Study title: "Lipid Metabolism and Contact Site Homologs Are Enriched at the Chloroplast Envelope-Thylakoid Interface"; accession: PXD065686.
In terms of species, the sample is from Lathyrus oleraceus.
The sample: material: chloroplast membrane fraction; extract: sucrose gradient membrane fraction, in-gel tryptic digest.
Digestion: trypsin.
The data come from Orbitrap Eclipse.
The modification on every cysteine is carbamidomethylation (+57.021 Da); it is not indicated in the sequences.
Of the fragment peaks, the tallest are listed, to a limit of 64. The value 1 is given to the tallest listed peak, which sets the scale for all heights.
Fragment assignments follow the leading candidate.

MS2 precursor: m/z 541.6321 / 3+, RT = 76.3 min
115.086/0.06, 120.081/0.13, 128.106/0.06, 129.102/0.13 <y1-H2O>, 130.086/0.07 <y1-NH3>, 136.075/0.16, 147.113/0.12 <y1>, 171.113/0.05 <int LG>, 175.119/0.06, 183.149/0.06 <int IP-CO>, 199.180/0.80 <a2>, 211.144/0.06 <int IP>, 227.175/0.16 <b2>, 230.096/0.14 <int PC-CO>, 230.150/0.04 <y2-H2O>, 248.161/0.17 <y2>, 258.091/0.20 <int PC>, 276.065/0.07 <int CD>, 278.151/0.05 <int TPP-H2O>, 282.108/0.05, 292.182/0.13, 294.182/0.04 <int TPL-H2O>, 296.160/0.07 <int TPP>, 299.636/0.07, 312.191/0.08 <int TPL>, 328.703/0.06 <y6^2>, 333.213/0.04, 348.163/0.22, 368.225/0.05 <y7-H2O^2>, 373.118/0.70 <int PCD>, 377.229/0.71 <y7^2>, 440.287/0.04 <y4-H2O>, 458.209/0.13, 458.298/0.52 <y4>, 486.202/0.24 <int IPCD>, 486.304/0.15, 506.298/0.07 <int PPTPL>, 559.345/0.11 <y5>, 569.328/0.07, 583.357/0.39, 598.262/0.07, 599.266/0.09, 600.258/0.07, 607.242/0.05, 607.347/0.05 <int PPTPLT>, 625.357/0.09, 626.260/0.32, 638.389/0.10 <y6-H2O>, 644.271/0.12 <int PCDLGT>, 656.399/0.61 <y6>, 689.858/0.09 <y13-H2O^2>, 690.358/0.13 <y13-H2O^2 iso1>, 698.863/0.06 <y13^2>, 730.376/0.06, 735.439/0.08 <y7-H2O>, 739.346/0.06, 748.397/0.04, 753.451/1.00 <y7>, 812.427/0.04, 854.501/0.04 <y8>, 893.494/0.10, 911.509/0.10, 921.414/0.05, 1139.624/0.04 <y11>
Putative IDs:
  LIPCDLGTPPTPLTK, almost certain, 99%
Mods: only the fixed ones
Elemental formula: C73H123N17O22S
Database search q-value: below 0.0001
From protein: Inactive ATP-dependent zinc metalloprotease FTSHI 4 (KIW84_051984, A0A9D4WMH4)
Taxon: Pisum sativum
Neutral mass: 1621.874 Da